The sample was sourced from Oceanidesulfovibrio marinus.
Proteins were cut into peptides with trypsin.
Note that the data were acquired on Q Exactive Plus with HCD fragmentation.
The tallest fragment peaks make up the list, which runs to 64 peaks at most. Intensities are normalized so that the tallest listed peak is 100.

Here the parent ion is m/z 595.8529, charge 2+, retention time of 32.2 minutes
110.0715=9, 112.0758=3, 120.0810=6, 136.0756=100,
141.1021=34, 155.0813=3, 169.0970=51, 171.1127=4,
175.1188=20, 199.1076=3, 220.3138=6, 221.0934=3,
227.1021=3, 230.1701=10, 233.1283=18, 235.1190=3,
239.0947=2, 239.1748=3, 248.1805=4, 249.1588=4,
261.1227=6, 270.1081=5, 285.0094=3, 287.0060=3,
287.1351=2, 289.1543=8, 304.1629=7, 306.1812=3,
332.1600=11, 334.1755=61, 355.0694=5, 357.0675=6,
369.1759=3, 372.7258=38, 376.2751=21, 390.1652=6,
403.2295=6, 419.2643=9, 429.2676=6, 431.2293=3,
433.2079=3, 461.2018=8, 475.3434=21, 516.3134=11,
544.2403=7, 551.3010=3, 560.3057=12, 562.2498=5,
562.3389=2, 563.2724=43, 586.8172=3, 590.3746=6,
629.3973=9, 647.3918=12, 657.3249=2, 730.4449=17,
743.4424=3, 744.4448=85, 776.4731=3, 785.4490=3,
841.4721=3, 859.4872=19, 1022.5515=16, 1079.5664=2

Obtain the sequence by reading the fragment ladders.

At charge 2+, a precursor m/z of 595.8529 gives a neutral mass of 1189.691 Da.

y series, read from the C-terminus, beginning at water plus a proton (19.018):
y1 376.2751: +357.2573 = K(+229.16)
y2 475.3434: +99.0683 = V
y3 590.3746: +115.0312 = D
y4 647.3918: +57.0172 = G
y5 744.4448: +97.0530 = P
From: last y ion; to: whole peptide (MH+); difference: 446.25 = a stretch of undetermined residues

Reading from the N-terminal end, the b series starts at a proton (1.007):
b2 171.1127: +170.1054 = possibly A + V, or G + L/I (order not shown)
b3 334.1755: +163.0628 = Y

From b 334.1755, y 744.4448 and the neutral mass: 113.09 = L/I

Result: {170.1054}YLPGDVK[TMT6plex], incomplete where a mass is shown. Each L may be isoleucine.

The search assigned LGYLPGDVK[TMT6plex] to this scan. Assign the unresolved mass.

170.1054 Da is LG, whose residues add up to 170.106.
Peptide mass: 1189.691 Da (calculated).

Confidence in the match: almost certain
Identified fragments: 376.2751 -> y1 | 475.3434 -> y2 | 590.3746 -> y3 | 647.3918 -> y4 | 744.4448 -> y5 | 372.7258 -> y5²⁺ | 429.2676 -> y6²⁺ | 171.1127 -> b2 | 334.1755 -> b3 | 306.1812 -> a3 | 155.0813 -> PG internal | 221.0934 -> GY internal | 270.1081 -> PGD internal | 369.1759 -> PGDV internal | 431.2293 -> GYLP internal | 136.0756 -> Y immonium | 230.1701 -> whole tag